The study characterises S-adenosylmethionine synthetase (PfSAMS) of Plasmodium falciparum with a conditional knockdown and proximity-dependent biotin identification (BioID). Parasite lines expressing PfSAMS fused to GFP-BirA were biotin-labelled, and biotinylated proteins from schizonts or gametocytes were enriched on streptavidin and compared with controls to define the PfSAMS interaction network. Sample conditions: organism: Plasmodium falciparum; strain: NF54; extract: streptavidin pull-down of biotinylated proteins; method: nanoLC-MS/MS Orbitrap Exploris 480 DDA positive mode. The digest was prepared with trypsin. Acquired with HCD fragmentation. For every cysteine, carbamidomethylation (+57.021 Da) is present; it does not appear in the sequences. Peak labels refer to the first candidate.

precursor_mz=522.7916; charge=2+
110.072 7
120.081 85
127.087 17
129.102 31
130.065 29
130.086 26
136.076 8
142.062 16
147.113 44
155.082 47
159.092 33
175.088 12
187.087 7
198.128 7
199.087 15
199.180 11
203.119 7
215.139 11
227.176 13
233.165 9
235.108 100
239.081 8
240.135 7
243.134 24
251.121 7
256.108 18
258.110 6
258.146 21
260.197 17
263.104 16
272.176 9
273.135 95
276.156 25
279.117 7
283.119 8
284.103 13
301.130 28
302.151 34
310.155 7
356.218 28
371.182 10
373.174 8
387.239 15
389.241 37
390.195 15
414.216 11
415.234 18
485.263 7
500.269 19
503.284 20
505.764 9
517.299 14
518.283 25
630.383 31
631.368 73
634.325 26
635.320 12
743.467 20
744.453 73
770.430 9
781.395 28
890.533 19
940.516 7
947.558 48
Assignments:
147.113 y1 +K
276.156 y2 +E
389.241 y3 +I
518.283 y4 +E
631.368 y5 +I
744.453 y6 +I
301.130 b2 +NW
414.216 b3 +I
129.102 y1-H2O
130.086 y1-NH3
258.146 y2-H2O
500.269 y4-H2O
283.119 b2-H2O
284.103 b2-NH3
273.135 a2
356.218 internal IIE
485.263 internal IEIE
159.092 immonium W
Possible identities:
1. NWIIEIEK | 0.99
Calculated monoisotopic mass: 1043.5651 Da
Mass error: +3.3 ppm
Explained intensity: 41%
Bond coverage: 6 of 7
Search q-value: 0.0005
Residues whose order the peaks leave open: N1-W2